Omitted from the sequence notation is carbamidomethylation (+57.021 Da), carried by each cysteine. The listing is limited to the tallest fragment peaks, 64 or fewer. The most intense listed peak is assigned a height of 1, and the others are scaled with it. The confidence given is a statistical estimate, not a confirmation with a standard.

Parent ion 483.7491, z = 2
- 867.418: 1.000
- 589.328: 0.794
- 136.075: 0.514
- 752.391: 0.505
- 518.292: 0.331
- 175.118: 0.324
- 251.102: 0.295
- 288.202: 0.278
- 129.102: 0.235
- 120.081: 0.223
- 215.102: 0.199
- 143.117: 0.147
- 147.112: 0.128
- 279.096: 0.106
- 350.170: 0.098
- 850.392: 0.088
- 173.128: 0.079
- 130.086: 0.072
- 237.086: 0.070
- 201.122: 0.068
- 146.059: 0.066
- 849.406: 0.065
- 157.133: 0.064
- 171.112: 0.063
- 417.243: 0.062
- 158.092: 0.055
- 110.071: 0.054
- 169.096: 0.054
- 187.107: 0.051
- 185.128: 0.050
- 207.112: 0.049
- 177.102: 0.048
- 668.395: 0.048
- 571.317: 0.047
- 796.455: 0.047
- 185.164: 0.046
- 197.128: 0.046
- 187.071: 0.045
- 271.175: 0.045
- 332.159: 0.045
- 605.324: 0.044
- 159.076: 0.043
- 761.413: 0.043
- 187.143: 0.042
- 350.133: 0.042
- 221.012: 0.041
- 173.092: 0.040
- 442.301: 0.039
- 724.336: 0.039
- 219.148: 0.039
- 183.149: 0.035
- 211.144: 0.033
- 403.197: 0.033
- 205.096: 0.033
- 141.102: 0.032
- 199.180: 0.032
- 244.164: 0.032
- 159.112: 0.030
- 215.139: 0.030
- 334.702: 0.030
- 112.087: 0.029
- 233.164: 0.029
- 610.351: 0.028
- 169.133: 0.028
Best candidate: VN(+0.98)YATELR
Estimated confidence: almost certain, 99%
PTMs: deamidation on N2; Molecular formula: C42H67N11O15; Error: +1.9 ppm; Matched intensity: 67%; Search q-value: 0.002; Neutral mass: 965.484 Da
What each peak is:
| m/z | ion |
|---|---|
| 112.09 | Imm-R-NH3 |
| 136.08 | Imm-Y |
| 158.09 | y1-NH3 |
| 173.09 | AT internal |
| 175.12 | y1 |
| 187.11 | a2 |
| 215.10 | b2 |
| 251.10 | N(+0.98)Y-CO internal |
| 271.18 | y2-NH3 |
| 279.10 | N(+0.98)Y internal |
| 288.20 | y2 |
| 350.13 | N(+0.98)YA internal |
| 350.17 | a3 |
| 417.24 | y3 |
| 518.29 | y4 |
| 571.32 | y5-H2O |
| 589.33 | y5 |
| 752.39 | y6 |
| 849.41 | y7-H2O |
| 850.39 | y7-NH3 |
| 867.42 | y7 |

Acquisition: Conditions of this sample: organism: Homo sapiens; material: ancient dental calculus; protein fraction: insoluble (GuHCl). For digestion, trypsin was used.